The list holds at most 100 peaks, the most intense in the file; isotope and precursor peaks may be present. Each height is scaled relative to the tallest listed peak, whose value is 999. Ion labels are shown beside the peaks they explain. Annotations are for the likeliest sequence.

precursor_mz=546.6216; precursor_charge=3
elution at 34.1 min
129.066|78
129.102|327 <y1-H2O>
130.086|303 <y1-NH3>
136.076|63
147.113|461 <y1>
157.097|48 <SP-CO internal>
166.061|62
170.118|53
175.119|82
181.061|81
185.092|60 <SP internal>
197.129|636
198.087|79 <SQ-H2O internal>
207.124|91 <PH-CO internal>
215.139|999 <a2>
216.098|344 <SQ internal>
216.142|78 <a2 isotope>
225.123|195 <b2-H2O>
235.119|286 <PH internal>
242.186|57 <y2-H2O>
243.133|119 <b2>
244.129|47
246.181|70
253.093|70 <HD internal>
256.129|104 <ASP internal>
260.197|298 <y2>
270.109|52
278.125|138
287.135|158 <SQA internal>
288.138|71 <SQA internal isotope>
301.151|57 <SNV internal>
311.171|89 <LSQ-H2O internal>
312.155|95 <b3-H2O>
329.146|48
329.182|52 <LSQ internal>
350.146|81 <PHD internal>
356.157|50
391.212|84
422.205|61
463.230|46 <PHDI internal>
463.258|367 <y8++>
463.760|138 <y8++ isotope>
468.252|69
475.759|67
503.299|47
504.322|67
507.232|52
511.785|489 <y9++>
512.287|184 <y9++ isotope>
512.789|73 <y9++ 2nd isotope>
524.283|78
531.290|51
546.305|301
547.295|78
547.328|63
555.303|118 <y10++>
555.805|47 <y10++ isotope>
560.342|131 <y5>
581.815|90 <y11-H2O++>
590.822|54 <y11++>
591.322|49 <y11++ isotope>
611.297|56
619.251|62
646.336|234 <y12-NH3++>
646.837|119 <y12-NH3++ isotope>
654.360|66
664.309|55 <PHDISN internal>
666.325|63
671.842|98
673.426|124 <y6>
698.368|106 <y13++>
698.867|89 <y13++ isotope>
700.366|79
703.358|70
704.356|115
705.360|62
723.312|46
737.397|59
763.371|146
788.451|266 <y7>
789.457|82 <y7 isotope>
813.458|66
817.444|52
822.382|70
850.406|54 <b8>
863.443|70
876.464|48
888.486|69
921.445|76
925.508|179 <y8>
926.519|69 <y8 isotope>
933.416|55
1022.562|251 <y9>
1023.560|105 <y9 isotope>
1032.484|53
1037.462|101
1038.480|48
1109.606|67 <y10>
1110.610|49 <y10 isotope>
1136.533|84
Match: ELSQASPHDISNVLK
Assignment confidence: 0.99
Next best: none found
Modifications: none
Chemical formula: C70H116N20O25
Monoisotopic mass: 1636.8420 Da
Mass error: +0.6 ppm
Share of listed intensity explained: 66%
From protein: Rho GTPase-activating protein 45 (ARHGAP45, Q92619)
Order not fixed by the main ion series: E1-L2, S3-Q4, S11-V13

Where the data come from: The origin of the sample is Homo sapiens. Recorded for this sample: clinical group: histologically normal; time: adult; material: monocytes; extract: basic reversed-phase peptide fractionation; method: basic reversed-phase fractionation, LTQ Orbitrap Elite; fraction: 09. The technique used to fragment the peptides was HCD.